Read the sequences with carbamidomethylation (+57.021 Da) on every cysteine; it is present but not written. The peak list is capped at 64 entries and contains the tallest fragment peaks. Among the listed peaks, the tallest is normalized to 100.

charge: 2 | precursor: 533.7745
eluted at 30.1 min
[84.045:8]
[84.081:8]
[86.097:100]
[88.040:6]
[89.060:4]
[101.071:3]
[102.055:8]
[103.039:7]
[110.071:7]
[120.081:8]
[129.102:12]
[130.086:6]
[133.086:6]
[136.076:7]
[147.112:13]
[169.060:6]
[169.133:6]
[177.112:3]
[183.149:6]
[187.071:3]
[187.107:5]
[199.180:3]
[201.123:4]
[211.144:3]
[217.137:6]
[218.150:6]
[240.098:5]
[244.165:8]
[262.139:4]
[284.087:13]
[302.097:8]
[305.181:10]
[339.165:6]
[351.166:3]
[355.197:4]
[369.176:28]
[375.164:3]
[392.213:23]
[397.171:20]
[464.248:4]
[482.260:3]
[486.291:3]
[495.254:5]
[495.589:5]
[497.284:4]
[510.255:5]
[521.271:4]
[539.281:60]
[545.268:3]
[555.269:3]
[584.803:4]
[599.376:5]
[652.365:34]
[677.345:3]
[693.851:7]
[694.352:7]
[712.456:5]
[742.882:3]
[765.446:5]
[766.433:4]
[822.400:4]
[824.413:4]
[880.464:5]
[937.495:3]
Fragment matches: y1 (147.112) | y2 (218.150) | y3 (305.181) | y4 (392.213) | y5 (539.281) | y6 (652.365) | y7 (765.446) | y9 (937.495) | b2 (187.071) | b3 (302.097) | y1-H2O (129.102) | y1-NH3 (130.086) | y2-NH3 (201.123) | y5-H2O (521.271) | b2-H2O (169.060) | b3-H2O (284.087) | b4-H2O (397.171) | b5-H2O (510.255) | a1 (102.055) | immonium E-H2O (84.045) | immonium K-NH3 (84.081) | immonium L/I (86.097) | immonium D (88.040) | immonium F (120.081)
Candidate peptides:
- EGDLLFSSAK - almost certain, 99%
Modified residues: none
Elemental formula: C47H75N11O17
Monoisotopic mass: 1065.5342 Da
Precursor error: +0.2 ppm
Precursor neutral mass: 1065.534 Da
Residues whose order the peaks leave open: none

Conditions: Recorded for this sample: material: salivary glands (mature females); extract: soluble protein, trypsin digest. Proteins were proteolysed with trypsin. Source instrument: Q Exactive Plus.